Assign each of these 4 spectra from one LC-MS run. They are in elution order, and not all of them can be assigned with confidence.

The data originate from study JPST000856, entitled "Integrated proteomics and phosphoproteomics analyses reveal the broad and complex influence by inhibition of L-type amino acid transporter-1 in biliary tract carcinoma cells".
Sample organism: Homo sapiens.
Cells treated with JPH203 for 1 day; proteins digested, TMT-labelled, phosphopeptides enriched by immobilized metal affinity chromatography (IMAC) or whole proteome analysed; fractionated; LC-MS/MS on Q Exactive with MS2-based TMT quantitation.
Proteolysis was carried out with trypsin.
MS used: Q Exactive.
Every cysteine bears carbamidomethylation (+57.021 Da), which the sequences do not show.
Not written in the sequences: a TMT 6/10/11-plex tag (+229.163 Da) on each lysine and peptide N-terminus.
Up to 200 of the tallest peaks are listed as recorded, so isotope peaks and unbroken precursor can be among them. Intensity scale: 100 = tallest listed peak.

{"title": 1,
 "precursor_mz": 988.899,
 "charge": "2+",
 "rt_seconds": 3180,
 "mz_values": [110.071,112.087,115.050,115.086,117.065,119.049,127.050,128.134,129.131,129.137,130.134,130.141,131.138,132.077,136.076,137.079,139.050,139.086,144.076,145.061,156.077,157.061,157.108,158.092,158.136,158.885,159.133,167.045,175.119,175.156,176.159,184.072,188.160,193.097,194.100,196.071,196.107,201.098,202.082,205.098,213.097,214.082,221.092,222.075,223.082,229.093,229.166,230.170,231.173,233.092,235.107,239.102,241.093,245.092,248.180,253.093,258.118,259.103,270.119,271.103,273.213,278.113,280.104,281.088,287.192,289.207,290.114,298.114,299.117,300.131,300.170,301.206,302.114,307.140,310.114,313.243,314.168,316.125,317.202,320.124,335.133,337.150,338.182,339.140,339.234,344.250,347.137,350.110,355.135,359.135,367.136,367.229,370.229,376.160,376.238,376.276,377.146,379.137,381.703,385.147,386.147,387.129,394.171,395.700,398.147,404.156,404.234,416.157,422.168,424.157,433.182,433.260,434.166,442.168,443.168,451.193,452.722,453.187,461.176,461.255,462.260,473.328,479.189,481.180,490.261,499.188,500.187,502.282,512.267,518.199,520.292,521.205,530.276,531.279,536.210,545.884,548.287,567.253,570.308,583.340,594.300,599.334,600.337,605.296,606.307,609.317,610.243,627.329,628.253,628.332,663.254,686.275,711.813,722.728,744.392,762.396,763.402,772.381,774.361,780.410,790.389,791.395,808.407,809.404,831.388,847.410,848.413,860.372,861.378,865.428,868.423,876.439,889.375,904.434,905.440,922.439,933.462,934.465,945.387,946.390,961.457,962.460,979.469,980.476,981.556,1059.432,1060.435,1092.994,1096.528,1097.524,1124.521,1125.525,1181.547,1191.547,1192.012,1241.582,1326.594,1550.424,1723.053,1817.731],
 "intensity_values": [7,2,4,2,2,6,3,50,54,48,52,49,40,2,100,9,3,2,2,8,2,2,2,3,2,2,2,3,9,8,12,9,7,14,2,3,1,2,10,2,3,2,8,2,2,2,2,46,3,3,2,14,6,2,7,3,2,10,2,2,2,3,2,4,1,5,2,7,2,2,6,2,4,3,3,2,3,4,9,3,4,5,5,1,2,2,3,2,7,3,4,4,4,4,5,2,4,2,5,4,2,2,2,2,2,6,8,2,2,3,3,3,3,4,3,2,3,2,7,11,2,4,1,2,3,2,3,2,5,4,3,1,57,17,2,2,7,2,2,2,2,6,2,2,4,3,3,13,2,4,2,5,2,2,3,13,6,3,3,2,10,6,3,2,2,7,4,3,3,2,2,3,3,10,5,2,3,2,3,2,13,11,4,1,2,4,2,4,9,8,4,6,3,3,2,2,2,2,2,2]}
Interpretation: SSGS(+79.97)PYGGGYGSGGGSGGYG - 0.80 / something else - 0.20
Annotated peaks: 128.134 tag reporter; 129.131 tag reporter; 129.137 tag reporter; 130.134 tag reporter; 130.141 tag reporter; 131.138 tag reporter; 136.076 Imm-Y; 137.079 Imm-Y M+1; 184.072 internal GSG-H2O; 202.082 internal GSG; 221.092 y2-H2O; 230.170 intact tag; 231.173 intact tag M+1; 239.102 y2; 259.103 internal GSGG; 278.113 y3-H2O; 289.207 a1; 317.202 b1; 335.133 y4-H2O; 376.238 a2; 404.234 b2; 422.168 y5-H2O; 433.260 a3; 461.255 b3; 462.260 b3 M+1; 479.189 y6-H2O; 530.276 b4-H3PO4; 531.279 b4-H3PO4 M+1; 536.210 y7-H2O; 610.243 b4-H2O; 627.329 b5-H3PO4; 628.253 b4; 628.332 b5-H3PO4 M+1; 790.389 b6-H3PO4; 791.395 b6-H3PO4 M+1; 847.410 b7-H3PO4; 848.413 b7-H3PO4 M+1; 904.434 b8-H3PO4; 905.440 b8-H3PO4 M+1; 945.387 b7; 946.390 b7 M+1; 961.457 b9-H3PO4; 962.460 b9-H3PO4 M+1; 1059.432 b9; 1060.435 b9 M+1; 1124.521 b10-H3PO4; 1181.547 b11-H3PO4

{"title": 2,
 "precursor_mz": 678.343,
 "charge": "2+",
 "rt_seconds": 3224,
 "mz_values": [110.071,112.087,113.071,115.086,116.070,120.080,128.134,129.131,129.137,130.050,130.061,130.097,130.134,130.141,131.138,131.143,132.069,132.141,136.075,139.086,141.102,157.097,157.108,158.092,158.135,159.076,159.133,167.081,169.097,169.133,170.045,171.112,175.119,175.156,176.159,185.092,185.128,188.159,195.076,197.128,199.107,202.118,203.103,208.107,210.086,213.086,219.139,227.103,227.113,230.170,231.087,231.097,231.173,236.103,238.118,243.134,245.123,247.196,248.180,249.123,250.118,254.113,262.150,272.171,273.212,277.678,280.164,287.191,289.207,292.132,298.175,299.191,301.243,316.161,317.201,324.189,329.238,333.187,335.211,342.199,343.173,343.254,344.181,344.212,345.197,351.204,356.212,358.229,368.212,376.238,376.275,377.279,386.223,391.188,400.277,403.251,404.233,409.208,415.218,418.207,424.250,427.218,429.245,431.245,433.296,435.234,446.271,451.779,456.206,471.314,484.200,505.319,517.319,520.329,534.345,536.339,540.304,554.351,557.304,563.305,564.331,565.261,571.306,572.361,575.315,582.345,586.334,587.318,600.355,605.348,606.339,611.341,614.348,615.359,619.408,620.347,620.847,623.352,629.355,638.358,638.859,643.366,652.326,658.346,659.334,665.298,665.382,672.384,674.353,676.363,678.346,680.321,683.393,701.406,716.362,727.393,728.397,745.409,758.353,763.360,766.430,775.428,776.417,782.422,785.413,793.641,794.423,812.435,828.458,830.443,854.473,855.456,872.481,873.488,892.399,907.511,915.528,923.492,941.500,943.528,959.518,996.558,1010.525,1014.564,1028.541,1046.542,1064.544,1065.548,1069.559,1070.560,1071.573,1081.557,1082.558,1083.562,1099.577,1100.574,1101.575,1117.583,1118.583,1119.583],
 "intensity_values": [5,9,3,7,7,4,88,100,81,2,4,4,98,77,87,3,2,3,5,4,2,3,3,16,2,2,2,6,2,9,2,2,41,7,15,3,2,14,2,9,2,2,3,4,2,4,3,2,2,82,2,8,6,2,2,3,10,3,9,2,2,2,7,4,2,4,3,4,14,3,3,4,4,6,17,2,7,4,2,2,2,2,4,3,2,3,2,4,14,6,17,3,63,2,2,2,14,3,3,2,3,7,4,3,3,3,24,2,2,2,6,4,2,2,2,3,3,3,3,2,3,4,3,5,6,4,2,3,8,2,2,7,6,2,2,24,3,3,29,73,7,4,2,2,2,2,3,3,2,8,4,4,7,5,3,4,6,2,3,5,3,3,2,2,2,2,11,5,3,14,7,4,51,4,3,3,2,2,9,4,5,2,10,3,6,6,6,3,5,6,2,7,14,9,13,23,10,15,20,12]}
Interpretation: SS(+79.97)PVTELASR - 0.98
Annotated peaks: 112.087 Imm-R-NH3; 128.134 tag reporter; 129.131 tag reporter; 129.137 tag reporter; 130.134 tag reporter; 130.141 tag reporter; 131.138 tag reporter; 131.143 tag reporter; 132.141 tag reporter M+1; 157.108 y1-H2O; 158.092 y1-NH3; 175.119 y1; 230.170 intact tag; 231.173 intact tag M+1; 245.123 y2-NH3; 262.150 y2; 280.164 internal PVT-H2O; 289.207 a1; 298.175 internal PVT; 316.161 y3-NH3; 317.201 b1; 333.187 y3; 344.181 internal TEL; 386.223 b2-H3PO4; 415.218 internal TELA; 427.218 internal PVTE; 429.245 y4-NH3; 446.271 y4; 456.206 a2; 484.200 b2; 540.304 internal PVTEL; 557.304 y5-H2O; 575.315 y5; 582.345 b4-H3PO4; 611.341 internal PVTELA; 629.355 parent-H3PO4^2+; 652.326 a4; 658.346 y6-H2O; 659.334 y6-NH3; 676.363 y6; 680.321 b4; 683.393 b5-H3PO4; 763.360 b5-H2O; 775.428 y7; 812.435 b6-H3PO4; 854.473 y8-H2O; 855.456 y8-NH3; 872.481 y8; 873.488 y8 M+1; 892.399 b6-H2O; 941.500 y9-H3PO4; 996.558 b8-H3PO4

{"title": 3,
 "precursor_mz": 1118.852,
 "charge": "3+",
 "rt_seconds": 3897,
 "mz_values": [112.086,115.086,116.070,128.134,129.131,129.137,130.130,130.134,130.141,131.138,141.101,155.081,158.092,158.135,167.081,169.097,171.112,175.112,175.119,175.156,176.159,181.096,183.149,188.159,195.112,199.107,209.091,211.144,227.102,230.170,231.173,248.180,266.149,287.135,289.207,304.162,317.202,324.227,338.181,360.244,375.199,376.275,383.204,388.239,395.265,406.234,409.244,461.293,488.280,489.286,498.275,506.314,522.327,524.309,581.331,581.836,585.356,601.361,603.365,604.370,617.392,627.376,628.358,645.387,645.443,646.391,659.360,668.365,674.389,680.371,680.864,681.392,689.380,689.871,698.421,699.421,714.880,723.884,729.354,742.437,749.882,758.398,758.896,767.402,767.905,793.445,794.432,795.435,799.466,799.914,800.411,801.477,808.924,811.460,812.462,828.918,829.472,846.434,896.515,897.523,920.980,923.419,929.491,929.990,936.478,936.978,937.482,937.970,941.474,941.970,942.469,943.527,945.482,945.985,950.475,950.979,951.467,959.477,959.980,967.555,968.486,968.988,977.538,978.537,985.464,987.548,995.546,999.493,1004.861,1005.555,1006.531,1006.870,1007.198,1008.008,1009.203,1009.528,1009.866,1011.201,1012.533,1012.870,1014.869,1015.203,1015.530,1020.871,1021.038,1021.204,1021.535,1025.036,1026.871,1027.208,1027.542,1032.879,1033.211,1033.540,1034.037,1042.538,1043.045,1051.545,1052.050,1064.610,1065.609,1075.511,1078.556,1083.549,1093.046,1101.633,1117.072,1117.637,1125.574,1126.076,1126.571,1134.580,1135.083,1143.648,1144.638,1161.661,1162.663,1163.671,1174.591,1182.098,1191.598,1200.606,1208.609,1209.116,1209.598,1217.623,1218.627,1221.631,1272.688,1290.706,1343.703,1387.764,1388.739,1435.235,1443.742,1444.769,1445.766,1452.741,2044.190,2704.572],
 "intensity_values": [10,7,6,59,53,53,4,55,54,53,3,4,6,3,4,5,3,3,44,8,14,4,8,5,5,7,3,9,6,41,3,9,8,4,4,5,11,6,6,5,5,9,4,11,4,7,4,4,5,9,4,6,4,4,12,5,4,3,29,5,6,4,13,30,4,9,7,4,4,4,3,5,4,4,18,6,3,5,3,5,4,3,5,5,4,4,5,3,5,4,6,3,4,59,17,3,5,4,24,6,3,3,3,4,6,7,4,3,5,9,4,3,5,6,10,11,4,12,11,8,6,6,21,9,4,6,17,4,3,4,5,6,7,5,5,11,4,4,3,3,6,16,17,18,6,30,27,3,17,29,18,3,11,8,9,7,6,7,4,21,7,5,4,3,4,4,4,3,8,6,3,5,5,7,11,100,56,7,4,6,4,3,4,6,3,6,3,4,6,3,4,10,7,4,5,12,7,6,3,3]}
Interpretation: SATRPSPS(+79.97)PERS(+79.97)ST(+79.97)GPEPPAPTPLLAER - 0.15 / SATRPSPS(+79.97)PERSS(+79.97)T(+79.97)GPEPPAPTPLLAER - 0.15 / SATRPSPS(+79.97)PERS(+79.97)S(+79.97)TGPEPPAPTPLLAER - 0.15 / SATRPS(+79.97)PSPERS(+79.97)ST(+79.97)GPEPPAPTPLLAER - 0.10 / something else - 0.45
Annotated peaks for the leading candidate: 112.086 Imm-R-NH3; 128.134 tag reporter; 129.131 tag reporter; 129.137 tag reporter; 130.130 tag reporter; 130.134 tag reporter; 130.141 tag reporter; 131.138 tag reporter; 141.101 internal PA-CO; 155.081 internal GP; 158.092 y1-NH3; 169.097 internal PA; 171.112 internal PT-CO; 175.119 y1; 181.096 internal PT-H2O; 183.149 internal PL-CO; 195.112 internal PP; 199.107 internal PT; 209.091 internal PE-H2O; 211.144 internal PL; 227.102 internal PE; 230.170 intact tag; 231.173 intact tag M+1; 266.149 internal PPA; 287.135 y2-NH3; 289.207 a1; 304.162 y2; 317.202 b1; 324.227 internal PLL; 360.244 a2; 375.199 y3; 383.204 internal PER; 388.239 b2; 395.265 internal PLLA; 406.234 b6-H2O^2+; 409.244 internal PTPL; 461.293 a3; 488.280 y4; 489.286 b3; 498.275 b8-H3PO4^2+; 522.327 internal PTPLL; 524.309 internal PLLAE; 581.331 y11^2+; 581.836 y11^2+ M+1; 601.361 y5; 617.392 a4; 627.376 b4-H2O; 628.358 b4-NH3; 645.387 b4; 646.391 b4 M+1; 681.392 y6-NH3; 689.380 b11-H3PO4^2+; 698.421 y6; 699.421 y6 M+1; 729.354 b11-H2O^2+; 742.437 b5; 799.466 y7; 801.477 a6; 811.460 b6-H2O; 812.462 b6-H2O M+1; 829.472 b6; 896.515 y8; 897.523 y8 M+1; 967.555 y9; 995.546 b8-H3PO4; 1064.610 y10; 1065.609 y10 M+1; 1075.511 b8-H2O; 1143.648 y11-H2O; 1144.638 y11-NH3; 1161.661 y11; 1162.663 y11 M+1; 1163.671 y11 M+2; 1221.631 b10-H3PO4; 1272.688 y12-H2O; 1290.706 y12; 1387.764 y13; 1444.769 y14; 1445.766 y14 M+1

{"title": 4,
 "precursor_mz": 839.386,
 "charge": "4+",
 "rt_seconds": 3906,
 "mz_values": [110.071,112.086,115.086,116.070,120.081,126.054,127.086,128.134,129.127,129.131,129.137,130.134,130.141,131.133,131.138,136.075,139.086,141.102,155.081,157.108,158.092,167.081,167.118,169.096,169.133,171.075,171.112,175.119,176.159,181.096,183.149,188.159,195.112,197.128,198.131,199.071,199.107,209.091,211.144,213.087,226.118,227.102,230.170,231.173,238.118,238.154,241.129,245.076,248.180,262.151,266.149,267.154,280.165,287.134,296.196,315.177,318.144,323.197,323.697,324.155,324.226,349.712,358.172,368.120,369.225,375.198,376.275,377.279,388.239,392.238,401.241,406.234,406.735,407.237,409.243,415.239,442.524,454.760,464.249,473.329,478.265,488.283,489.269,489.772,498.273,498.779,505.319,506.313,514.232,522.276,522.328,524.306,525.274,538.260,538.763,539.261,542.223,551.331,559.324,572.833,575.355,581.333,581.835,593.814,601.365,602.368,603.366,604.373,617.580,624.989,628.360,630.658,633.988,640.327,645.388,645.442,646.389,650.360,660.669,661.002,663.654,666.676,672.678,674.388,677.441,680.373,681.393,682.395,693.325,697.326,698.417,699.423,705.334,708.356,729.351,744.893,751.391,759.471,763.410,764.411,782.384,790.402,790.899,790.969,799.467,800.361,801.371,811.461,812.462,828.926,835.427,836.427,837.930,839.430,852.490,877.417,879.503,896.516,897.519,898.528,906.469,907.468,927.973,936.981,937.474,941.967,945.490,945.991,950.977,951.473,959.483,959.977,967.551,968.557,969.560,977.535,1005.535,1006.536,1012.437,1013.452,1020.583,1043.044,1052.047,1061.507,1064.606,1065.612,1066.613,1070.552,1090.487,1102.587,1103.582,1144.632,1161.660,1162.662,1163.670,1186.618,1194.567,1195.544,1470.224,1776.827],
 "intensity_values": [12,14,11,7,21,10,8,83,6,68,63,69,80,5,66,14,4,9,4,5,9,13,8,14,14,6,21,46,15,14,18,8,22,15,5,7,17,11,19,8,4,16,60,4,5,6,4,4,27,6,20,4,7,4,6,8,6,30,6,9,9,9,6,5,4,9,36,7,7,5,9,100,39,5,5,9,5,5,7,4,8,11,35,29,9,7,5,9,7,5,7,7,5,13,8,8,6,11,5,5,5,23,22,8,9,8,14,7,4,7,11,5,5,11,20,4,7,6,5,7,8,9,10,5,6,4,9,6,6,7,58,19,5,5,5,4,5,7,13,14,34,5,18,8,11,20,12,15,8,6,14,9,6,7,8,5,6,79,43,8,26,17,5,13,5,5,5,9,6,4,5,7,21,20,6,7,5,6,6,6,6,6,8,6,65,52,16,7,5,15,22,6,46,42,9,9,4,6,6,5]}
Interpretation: SATRPS(+79.97)PS(+79.97)PERSS(+79.97)TGPEPPAPTPLLAER - 0.30 / SATRPS(+79.97)PS(+79.97)PERSST(+79.97)GPEPPAPTPLLAER - 0.25 / SATRPS(+79.97)PS(+79.97)PERS(+79.97)STGPEPPAPTPLLAER - 0.25 / SATRPS(+79.97)PSPERSS(+79.97)T(+79.97)GPEPPAPTPLLAER - 0.05 / something else - 0.15
Annotated peaks for the leading candidate: 112.086 Imm-R-NH3; 128.134 tag reporter; 129.127 tag reporter; 129.131 tag reporter; 129.137 tag reporter; 130.134 tag reporter; 130.141 tag reporter; 131.133 tag reporter; 131.138 tag reporter; 157.108 y1-H2O; 158.092 y1-NH3; 175.119 y1; 230.170 intact tag; 231.173 intact tag M+1; 266.149 internal PPA; 267.154 internal PPA M+1; 287.134 y2-NH3; 323.197 b4^2+; 323.697 b4^2+ M+1; 324.155 internal PEP; 324.226 internal PLL; 349.712 y6^2+; 358.172 y3-NH3; 375.198 y3; 388.239 b2; 406.234 b6-H3PO4^2+; 406.735 b6-H3PO4^2+ M+1; 407.237 b6-H3PO4^2+ M+2; 409.243 internal PTPL; 454.760 b7-H3PO4^2+; 464.249 internal PPAPT; 488.283 y4; 522.328 internal PTPLL; 524.306 internal PLLAE; 538.260 b8-H3PO4^2+; 538.763 b8-H3PO4^2+ M+1; 539.261 b8-H3PO4^2+ M+2; 581.333 y11^2+; 581.835 y11^2+ M+1; 601.365 y5; 602.368 y5 M+1; 628.360 b4-NH3; 645.388 b4; 646.389 b4 M+1; 681.393 y6-NH3; 682.395 y6-NH3 M+1; 698.417 y6; 699.423 y6 M+1; 729.351 b11-H3PO4^2+; 764.411 y15-H2O^2+; 799.467 y7; 811.461 b6-H3PO4; 812.462 b6-H3PO4 M+1; 896.516 y8; 897.519 y8 M+1; 898.528 y8 M+2; 967.551 y9; 968.557 y9 M+1; 969.560 y9 M+2; 1013.452 y27^3+; 1064.606 y10; 1065.612 y10 M+1; 1066.613 y10 M+2; 1144.632 y11-NH3; 1161.660 y11; 1162.662 y11 M+1; 1163.670 y11 M+2